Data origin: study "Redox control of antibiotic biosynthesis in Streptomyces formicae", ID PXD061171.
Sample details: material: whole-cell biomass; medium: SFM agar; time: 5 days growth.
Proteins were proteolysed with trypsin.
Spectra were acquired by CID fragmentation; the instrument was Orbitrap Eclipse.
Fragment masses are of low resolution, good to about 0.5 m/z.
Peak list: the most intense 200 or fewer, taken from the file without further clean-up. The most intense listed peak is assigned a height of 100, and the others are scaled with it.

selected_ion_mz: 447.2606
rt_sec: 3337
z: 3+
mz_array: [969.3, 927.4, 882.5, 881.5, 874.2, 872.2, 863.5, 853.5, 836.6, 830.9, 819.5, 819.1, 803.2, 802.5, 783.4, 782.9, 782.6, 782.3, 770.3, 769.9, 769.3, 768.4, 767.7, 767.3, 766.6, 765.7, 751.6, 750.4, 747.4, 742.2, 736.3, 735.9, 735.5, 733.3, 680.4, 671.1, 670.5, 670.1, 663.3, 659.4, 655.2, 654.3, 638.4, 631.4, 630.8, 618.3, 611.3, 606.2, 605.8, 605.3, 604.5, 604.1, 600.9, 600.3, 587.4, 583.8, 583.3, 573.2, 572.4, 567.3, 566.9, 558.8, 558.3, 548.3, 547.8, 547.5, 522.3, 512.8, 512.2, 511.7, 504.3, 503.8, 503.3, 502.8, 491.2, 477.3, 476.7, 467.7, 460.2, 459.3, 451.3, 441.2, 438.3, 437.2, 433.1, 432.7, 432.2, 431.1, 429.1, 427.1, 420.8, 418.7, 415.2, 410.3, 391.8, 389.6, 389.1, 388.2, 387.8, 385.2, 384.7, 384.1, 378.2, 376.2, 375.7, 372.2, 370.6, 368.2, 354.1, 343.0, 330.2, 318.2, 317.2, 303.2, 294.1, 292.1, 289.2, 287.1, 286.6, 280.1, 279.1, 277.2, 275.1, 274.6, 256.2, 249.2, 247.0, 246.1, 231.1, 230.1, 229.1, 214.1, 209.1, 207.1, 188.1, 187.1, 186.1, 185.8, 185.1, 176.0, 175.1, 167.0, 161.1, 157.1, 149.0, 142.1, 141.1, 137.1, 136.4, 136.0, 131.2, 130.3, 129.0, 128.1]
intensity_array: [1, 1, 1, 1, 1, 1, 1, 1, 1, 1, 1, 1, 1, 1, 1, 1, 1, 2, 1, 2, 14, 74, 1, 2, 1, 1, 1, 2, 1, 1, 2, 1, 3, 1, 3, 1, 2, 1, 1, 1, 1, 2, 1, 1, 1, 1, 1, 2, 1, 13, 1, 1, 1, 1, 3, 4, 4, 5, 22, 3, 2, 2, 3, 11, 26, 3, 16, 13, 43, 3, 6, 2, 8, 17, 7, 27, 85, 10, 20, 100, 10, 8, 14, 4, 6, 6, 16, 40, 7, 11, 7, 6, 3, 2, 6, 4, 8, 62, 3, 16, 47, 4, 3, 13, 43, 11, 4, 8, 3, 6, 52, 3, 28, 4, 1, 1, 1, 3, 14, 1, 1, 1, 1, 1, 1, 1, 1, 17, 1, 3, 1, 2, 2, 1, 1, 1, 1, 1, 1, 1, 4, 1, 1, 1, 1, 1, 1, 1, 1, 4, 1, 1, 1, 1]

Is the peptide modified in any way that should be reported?
Yes, a TMTpro tag on the N-terminus.

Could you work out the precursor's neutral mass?
Mass (neutral) 1338.760 Da, computed as (m/z − 1.00728) × 3.

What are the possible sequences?
[TMTpro]-AGATYIAAAAR (prob. 0.99)

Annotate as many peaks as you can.
175.1	y1+ +R
246.1	y2+ +A
317.2	y3+ +A
388.2	y4+ +A
459.3	y5+ +A
230.1	y5++
572.4	y6+ +I
286.6	y6++
735.5	y7+ +Y
368.2	y7++
418.7	y8++ +T
376.2	b1+ +[TMTpro]-A
605.3	b4+ +GAT
768.4	b5+ +Y
384.7	b5++
476.7	b7++ +IA
512.2	b8++ +A
547.8	b9++ +A
583.3	b10++ +A
587.4	b4-H2O+
750.4	b5-H2O+
375.7	b5-H2O++
467.7	b7-H2O++
503.3	b8-H2O++
136.0	immonium Y
389.1	y4+ M+1
460.2	y5+ M+1
573.2	y6+ M+1
751.6	b5-H2O+ M+1
769.3	b5+ M+1